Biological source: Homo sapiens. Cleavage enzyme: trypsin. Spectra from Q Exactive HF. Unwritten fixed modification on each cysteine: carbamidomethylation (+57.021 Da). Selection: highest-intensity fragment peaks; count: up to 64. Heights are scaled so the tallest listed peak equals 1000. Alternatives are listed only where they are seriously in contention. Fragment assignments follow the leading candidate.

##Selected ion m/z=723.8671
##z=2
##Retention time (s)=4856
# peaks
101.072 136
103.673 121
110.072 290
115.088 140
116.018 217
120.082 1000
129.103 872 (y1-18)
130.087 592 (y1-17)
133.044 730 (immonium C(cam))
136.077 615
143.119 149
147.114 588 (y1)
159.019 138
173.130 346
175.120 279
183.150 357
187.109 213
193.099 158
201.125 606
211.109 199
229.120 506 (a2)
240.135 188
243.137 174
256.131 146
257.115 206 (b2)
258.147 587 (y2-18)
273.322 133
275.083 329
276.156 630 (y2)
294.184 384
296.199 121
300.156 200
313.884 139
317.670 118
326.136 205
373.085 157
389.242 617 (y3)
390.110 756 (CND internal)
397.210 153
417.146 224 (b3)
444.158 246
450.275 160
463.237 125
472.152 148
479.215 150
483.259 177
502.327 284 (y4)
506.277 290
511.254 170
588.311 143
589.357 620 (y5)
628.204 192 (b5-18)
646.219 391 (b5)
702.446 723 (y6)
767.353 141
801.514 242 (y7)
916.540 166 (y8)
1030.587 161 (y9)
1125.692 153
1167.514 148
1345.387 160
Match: (+27.99)-DICNDVLSLLEK
Probability: 0.85
Runners-up: none in contention
Molecular formula: C61H103N15O23S
Mass error: +8.6 ppm
Share of listed intensity explained: 49%
Bonds covered: 10 of 11
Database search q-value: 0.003
Protein match: 14-3-3 protein zeta/delta (YWHAZ, P63104)
Stretches of unproven order: D1-I2